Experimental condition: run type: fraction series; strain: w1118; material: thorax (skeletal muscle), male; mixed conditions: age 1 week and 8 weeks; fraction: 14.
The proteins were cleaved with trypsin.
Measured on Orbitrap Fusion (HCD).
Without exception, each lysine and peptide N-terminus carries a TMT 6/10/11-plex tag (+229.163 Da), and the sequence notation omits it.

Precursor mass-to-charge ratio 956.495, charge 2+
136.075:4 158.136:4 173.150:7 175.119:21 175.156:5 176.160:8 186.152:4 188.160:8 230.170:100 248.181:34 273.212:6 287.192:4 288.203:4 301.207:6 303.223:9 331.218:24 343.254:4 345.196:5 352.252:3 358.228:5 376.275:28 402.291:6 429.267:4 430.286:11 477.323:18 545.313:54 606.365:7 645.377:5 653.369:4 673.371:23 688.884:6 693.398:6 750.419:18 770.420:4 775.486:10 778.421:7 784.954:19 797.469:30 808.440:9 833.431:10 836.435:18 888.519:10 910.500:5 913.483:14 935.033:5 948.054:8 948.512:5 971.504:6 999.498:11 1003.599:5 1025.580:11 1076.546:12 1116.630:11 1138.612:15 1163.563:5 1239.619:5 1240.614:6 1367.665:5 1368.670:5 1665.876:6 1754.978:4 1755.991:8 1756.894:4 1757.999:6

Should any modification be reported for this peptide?
No, nothing to report.

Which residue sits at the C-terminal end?
Lysine, symbol K.

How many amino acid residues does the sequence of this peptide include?
Number of residues: 12.

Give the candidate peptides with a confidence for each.
TVDQYYYGSETK
Confidence: near certain, 99%

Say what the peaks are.
230.170  tag ion
545.313  b3
376.275  y1
331.218  b1
673.371  b4
836.435  b5
750.419  y5
477.323  y2
913.483  y6
1076.546  y7
999.498  b6
430.286  b2
808.440  a5
303.223  a1
606.365  y3
1240.614  y8 M+1
971.504  a6
402.291  a2
693.398  y4
645.377  a4
1368.670  y9 M+1
1367.665  y9
1239.619  y8
136.075  immonium Y

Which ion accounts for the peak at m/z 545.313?
The peak at m/z 545.313 belongs to b3, i.e. the first 3 residues (TVD), charge 1+.

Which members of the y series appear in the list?
y1, y2, y3, y4, y5, y6, y7, y8 and y9.

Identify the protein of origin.
Alpha-mannosidase (LManII, Q8IPB7), residues 64 to 75.